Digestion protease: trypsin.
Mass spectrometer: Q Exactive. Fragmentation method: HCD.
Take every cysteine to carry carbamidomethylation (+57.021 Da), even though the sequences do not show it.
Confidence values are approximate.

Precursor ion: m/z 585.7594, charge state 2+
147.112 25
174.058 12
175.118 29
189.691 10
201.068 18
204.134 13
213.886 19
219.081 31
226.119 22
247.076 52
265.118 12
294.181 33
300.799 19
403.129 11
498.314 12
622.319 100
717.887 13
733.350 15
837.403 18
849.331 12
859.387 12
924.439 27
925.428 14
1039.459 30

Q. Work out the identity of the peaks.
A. y1 +K = 147.112, y2 +F = 294.181, y6 = 622.319, y8 +SQ = 837.403, y9 +S = 924.439, y10 +D = 1039.459, b2 +MD = 247.076, y7-NH3 = 733.350, b4-H2O = 403.129, a2 = 219.081, QP internal = 226.119

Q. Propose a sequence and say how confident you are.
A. MDSSQPSGSFK, confident

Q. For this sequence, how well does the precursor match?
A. m/z calculated: 585.7584. Resulting error: +1.7 ppm.

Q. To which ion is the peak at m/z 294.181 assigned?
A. The peak at m/z 294.181 is y2: the last 2 residues (FK), charge 1+.

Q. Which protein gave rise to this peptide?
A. L-serine dehydratase/L-threonine deaminase (Sds, P09367), residues 31 to 41.